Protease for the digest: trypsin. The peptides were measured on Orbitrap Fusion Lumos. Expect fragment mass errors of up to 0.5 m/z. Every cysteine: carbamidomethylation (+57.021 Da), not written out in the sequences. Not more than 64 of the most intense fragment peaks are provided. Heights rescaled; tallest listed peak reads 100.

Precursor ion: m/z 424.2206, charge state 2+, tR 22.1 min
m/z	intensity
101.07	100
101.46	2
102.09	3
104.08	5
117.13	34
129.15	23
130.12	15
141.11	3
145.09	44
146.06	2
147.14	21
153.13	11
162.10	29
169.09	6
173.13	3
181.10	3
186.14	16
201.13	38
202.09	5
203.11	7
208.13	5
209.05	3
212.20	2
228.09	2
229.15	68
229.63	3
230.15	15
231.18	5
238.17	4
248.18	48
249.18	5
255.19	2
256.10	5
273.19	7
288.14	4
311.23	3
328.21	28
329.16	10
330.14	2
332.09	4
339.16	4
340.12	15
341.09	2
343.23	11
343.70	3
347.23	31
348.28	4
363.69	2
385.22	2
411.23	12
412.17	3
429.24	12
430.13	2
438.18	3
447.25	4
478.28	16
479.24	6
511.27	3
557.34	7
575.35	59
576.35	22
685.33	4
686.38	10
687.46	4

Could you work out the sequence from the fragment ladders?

Neutral mass 846.427 Da (precursor m/z 424.2206, 2+).

Stepping through the y ions from the C-terminus, beginning from water plus a proton (19.018):
y1 147.14: +128.12 = K/Q
y2 248.18: +101.04 = T
y3 347.23: +99.05 = V
y4 478.28: +131.05 = M
y5 575.35: +97.07 = P
Last y ion to MH+: 272.08 = an unassigned stretch

Reading from the N-terminal end, the b series starts at a proton (1.007):
b2 145.09: +144.08 = a mass that would fit G + S
b3 273.19: +128.10 = K/Q

These steps get as far as [gap 144.08](K/Q)PMVT(K/Q), leaving the gaps open.

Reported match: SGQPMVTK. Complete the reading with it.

SG accounts for the 144.08 gap (calc. 144.053).
Total: 846.427 Da calculated, 846.427 Da from the precursor.

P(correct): 0.99
Ions assigned:
104.08 imm(M)
117.13 a2
129.15 y1-H2O
145.09 b2
147.14 y1
248.18 y2
255.19 b3-H2O
256.10 b3-NH3
273.19 b3
343.23 y6-H2O++
347.23 y3
478.28 y4
479.24 y4 isotope
557.34 y5-H2O
575.35 y5
576.35 y5 isotope
685.33 y6-H2O
686.38 y6-NH3
687.46 y6-NH3 isotope